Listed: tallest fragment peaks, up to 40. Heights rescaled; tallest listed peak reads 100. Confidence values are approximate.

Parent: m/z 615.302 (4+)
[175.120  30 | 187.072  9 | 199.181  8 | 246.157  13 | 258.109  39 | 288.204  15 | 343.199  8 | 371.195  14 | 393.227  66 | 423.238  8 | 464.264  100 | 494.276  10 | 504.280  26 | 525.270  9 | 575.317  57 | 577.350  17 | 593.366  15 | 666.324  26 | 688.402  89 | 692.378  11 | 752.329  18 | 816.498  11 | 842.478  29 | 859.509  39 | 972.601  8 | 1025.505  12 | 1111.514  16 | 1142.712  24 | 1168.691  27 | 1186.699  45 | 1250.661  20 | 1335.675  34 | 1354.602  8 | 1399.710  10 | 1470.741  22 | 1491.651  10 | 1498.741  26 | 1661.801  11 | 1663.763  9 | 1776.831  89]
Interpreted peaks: -
Top hit: unidentified
Measured neutral mass: 2457.179 Da

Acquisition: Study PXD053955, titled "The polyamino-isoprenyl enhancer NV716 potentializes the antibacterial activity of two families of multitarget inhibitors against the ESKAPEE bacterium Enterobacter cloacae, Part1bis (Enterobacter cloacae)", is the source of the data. The material is from Enterobacter cloacae. Sample conditions: strain: ATCC 23355; material: cell lysate; extract: streptavidin enrichment of click-labelled proteins. Protease: trypsin. Measurements were performed with Q Exactive Plus as the instrument. The peak lists were processed by MaxQuant, which moves fragments of known charge to their 1+ m/z.